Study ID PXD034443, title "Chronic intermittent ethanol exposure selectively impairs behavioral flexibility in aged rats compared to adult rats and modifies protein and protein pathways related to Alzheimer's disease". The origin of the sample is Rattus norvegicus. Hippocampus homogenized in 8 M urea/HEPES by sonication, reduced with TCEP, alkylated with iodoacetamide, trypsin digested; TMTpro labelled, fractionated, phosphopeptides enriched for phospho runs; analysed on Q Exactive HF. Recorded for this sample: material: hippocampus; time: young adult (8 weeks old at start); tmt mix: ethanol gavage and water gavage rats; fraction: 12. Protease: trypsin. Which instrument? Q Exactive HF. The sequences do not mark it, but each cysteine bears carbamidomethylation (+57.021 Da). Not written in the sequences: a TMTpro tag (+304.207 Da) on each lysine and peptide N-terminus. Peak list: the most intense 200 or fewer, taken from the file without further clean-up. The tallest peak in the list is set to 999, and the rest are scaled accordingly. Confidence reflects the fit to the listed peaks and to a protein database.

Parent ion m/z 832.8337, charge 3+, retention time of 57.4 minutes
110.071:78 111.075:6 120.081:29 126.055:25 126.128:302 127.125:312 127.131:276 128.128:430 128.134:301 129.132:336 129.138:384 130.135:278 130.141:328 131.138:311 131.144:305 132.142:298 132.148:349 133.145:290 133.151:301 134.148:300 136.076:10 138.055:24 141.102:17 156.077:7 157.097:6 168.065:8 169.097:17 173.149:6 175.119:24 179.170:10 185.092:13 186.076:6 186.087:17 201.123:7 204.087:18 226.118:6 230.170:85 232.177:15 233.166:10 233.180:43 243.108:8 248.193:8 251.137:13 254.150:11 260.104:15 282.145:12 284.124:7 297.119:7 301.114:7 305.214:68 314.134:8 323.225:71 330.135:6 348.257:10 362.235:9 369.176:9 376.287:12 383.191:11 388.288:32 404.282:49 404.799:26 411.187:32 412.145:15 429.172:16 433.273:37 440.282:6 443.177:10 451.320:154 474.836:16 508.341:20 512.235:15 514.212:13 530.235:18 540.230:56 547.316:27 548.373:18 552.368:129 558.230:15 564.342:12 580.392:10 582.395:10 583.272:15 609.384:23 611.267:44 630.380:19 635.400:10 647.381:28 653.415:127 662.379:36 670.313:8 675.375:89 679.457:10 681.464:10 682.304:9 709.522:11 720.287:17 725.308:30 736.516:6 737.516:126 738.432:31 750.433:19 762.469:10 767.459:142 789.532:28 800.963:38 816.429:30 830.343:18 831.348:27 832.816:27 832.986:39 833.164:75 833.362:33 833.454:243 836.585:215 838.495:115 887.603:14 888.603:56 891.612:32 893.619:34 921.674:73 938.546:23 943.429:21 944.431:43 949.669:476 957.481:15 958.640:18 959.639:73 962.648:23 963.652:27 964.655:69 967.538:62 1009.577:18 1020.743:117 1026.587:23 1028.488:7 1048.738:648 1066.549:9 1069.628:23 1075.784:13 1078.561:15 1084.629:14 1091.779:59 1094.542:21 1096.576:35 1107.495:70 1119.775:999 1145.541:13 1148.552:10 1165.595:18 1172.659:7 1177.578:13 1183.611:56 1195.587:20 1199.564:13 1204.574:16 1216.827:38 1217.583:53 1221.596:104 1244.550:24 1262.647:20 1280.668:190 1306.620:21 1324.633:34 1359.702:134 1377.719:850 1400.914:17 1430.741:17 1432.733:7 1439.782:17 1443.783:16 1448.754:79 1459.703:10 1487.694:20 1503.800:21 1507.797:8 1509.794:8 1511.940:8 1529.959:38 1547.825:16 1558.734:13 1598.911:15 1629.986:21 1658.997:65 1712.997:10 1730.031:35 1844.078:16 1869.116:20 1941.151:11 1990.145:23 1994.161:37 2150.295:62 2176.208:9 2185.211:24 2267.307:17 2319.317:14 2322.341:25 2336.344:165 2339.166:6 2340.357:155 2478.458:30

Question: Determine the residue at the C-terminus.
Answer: Lysine, K.

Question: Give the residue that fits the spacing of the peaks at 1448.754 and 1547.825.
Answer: Subtraction gives 99.071, which matches the residue mass of valine (V) (99.068).

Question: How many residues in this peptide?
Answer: Residue count: 15.

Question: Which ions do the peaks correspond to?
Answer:
y1+ 451.320
y2+ 552.368
y3+ 653.415
y4+ 767.459
y5+ 838.495
y6+ 967.538
y7+ 1096.576
y8+ 1183.611
y9+ 1280.668
y10+ 1377.719
y11+ 1448.754
y12+ 1547.825
b1+ 737.516
b2+ 836.585
b3+ 949.669
b4+ 1048.738
b5+ 1119.775
b6+ 1216.827
b8+ 1400.914
b9+ 1529.959
b10+ 1658.997
b11+ 1730.031
b12+ 1844.078
y3-H2O+ 635.400
y4-NH3+ 750.433
y7-H2O+ 1078.561
y8-H2O+ 1165.595
y9-H2O+ 1262.647
y10-H2O+ 1359.702
y11-H2O+ 1430.741
b9-H2O+ 1511.940
b11-NH3+ 1712.997
a1+ 709.522
a3+ 921.674
a4+ 1020.743
a5+ 1091.779
AP-CO internal 141.102
PS-CO internal 157.097
AP internal 169.097
PS internal 185.092
AN internal 186.087
PPS internal 282.145
PSE internal 314.134
PPSE internal 411.187
PSEE internal 443.177
PSEEA internal 514.212
PPSEE internal 540.230
PPSEEA internal 611.267
whole tag 305.214
reporter 126.128
reporter 127.125
reporter 127.131
reporter 128.128
reporter 128.134
reporter 129.132
reporter 129.138
reporter 130.135
reporter 130.141
reporter 131.138
reporter 131.144
reporter 132.142
reporter 132.148
reporter 133.145
reporter 133.151
reporter 134.148

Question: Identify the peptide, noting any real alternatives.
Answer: KVLVAPPSEEANTTK - 0.99

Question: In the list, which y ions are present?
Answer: y1, y2, y3, y4, y5, y6, y7, y8, y9, y10, y11 and y12.

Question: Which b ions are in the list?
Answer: b1, b2, b3, b4, b5, b6, b8, b9, b10, b11 and b12.